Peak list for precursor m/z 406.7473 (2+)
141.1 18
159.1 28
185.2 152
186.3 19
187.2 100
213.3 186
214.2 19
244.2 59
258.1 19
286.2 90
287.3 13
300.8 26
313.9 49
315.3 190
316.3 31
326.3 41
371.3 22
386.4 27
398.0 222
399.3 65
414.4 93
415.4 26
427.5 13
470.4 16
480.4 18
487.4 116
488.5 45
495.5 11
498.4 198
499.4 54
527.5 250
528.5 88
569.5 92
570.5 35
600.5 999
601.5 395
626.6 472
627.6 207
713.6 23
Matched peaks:
159.1: a2
187.2: b2
244.2: y2
286.2: b3
313.9: y6++
315.3: y3
371.3: a4
398.0: p-H2O++
399.3: b4
414.4: y4
415.4: y4 iso1
480.4: b5-H2O
498.4: b5
499.4: b5 iso1
527.5: y5
528.5: y5 iso1
569.5: b6
570.5: b6 iso1
626.6: y6
627.6: y6 iso1
Matches:
* GEVLVAPK, near certain
Modifications: none | Elemental formula: C37H65N9O11 | Precursor mass error: -0.4 ppm | Intensity explained: 52% | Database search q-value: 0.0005 | Precursor neutral mass: 811.480 Da | Order taken from the database: G1-E2, P7-K8

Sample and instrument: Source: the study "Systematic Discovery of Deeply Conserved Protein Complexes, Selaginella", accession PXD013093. This sample is of Selaginella moellendorffii origin. Recorded for this sample: run type: fraction series; material: green tissue; extract: native protein extract, size exclusion chromatography; fraction: SEC fraction 23. Proteolysis: trypsin. MS/MS acquired on Orbitrap Fusion Lumos. MS2 resolution: low (0.5 m/z tolerance).